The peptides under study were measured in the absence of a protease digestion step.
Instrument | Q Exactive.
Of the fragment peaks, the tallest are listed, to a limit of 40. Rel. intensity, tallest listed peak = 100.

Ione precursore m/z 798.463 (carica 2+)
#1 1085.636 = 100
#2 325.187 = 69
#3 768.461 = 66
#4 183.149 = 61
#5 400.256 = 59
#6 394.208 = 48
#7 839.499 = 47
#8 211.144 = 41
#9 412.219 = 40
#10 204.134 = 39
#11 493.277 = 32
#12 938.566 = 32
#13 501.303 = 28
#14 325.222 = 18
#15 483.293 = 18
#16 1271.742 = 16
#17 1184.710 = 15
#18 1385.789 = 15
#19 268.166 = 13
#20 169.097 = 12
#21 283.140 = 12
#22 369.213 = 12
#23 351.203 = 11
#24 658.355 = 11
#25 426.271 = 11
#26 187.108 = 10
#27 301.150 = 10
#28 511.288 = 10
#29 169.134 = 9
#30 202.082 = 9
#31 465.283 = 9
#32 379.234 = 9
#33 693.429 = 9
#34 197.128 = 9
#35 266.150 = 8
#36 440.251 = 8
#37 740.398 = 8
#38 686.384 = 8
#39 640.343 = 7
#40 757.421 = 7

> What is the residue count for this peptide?
16 residues in total.

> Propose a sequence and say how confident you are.
* PLNSVFVAPAVTPVKG - 0.99

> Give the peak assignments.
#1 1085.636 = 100 y11
#2 325.187 = 69 b3
#3 768.461 = 66 y8
#4 183.149 = 61 a2
#5 400.256 = 59 y4
#6 394.208 = 48 b4-H2O
#7 839.499 = 47 y9
#8 211.144 = 41 b2
#9 412.219 = 40 b4
#10 204.134 = 39 y2
#11 493.277 = 32 b5-H2O
#12 938.566 = 32 y10
#13 501.303 = 28 y5
#14 325.222 = 18 int(PVK)
#15 483.293 = 18 y5-H2O
#16 1271.742 = 16 y13
#17 1184.710 = 15 y12
#18 1385.789 = 15 y14
#19 268.166 = 13 int(VAP)
#20 169.097 = 12 int(AP)
#21 283.140 = 12 int(NSV-H2O)
#22 369.213 = 12 int(PAVT)
#23 351.203 = 11 ?
#24 658.355 = 11 b6
#25 426.271 = 11 int(TPVK)
#26 187.108 = 10 y2-NH3
#27 301.150 = 10 int(NSV)
#28 511.288 = 10 b5
#29 169.134 = 9 int(PV-CO)
#30 202.082 = 9 int(NS)
#31 465.283 = 9 ?
#32 379.234 = 9 ?
#33 693.429 = 9 ?
#34 197.128 = 9 int(PV)
#35 266.150 = 8 ?
#36 440.251 = 8 ?
#37 740.398 = 8 b7-NH3
#38 686.384 = 8 ?
#39 640.343 = 7 b6-H2O
#40 757.421 = 7 b7

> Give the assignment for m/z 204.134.
The ion y2 gives the peak at m/z 204.134; it corresponds to the last 2 residues (KG), charge 1+.

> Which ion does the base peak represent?
Identity of m/z 1085.636: y11 - the last 11 residues (FVAPAVTPVKG), charge 1+.

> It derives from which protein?
Cyclic GMP-AMP phosphodiesterase SMPDL3A (Smpdl3a, P70158, Mus musculus), residues 306 to 321.